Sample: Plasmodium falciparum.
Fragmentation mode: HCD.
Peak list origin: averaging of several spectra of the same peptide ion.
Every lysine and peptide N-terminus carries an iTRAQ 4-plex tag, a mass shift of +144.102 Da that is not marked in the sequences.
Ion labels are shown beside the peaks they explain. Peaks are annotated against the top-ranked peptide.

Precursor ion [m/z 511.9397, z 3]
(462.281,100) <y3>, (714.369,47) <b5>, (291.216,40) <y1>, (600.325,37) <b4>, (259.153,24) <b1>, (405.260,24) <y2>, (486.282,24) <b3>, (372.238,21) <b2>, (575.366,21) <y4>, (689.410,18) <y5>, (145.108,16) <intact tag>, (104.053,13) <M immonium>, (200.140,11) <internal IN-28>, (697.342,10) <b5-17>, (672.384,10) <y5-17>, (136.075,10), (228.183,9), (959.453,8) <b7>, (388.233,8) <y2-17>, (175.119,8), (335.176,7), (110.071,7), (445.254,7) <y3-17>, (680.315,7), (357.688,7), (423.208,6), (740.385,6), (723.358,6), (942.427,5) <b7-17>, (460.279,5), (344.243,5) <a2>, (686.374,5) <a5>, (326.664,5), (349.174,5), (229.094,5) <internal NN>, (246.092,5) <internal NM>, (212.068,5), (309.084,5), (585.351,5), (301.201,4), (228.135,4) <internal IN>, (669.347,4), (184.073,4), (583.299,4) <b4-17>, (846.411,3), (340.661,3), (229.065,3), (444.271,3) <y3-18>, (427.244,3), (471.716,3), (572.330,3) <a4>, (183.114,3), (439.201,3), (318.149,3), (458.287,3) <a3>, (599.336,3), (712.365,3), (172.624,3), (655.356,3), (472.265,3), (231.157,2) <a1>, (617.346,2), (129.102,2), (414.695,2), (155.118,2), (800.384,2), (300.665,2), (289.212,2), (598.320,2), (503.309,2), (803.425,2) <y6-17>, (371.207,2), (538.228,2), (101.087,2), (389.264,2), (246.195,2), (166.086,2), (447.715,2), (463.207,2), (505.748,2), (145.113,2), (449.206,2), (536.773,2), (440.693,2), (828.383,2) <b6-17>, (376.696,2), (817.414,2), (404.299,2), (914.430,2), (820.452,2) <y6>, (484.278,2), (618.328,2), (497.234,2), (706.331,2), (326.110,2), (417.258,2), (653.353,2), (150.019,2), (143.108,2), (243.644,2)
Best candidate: NINNNMNIGNK (prob. 99%)
Monoisotopic mass: 1532.7973 Da
Explained intensity: 69%